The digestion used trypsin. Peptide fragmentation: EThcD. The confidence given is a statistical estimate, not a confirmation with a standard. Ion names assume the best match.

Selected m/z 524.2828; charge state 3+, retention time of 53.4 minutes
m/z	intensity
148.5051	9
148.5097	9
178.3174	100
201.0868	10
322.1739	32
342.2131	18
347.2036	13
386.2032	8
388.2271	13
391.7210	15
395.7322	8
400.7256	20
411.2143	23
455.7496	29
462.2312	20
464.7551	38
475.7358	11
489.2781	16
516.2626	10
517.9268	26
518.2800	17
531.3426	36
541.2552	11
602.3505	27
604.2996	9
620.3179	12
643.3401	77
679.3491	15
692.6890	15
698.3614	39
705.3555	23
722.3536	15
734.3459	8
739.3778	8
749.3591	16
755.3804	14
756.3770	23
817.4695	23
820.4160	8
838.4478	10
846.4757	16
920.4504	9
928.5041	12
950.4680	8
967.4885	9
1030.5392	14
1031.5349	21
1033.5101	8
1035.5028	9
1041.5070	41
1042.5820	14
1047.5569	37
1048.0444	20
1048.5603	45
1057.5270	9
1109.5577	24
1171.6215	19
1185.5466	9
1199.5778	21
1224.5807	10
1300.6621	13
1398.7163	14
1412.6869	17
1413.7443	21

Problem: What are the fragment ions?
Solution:
y5 643.34
y5^2 322.17
y6^2 386.20
y9 1057.53
z6 755.38
z9 1041.51
z12 1398.72
b7^2 400.73
b8 928.50
b8^2 464.76
c4 531.34
c7 817.47
c9 1042.58
c10 1171.62
c11 1300.66
c12 1413.74
b7-H2O^2 391.72
b8-H2O^2 455.75
precursor-H2O^3 518.28

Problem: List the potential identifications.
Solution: RMLINATQPEELR [99%]

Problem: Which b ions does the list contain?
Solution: b7 and b8.

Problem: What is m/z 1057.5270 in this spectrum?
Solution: The signal at m/z 1057.5270 corresponds to y9, namely the last 9 residues (NATQPEELR), charge 1+.

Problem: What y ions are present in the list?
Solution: y5, y6 and y9.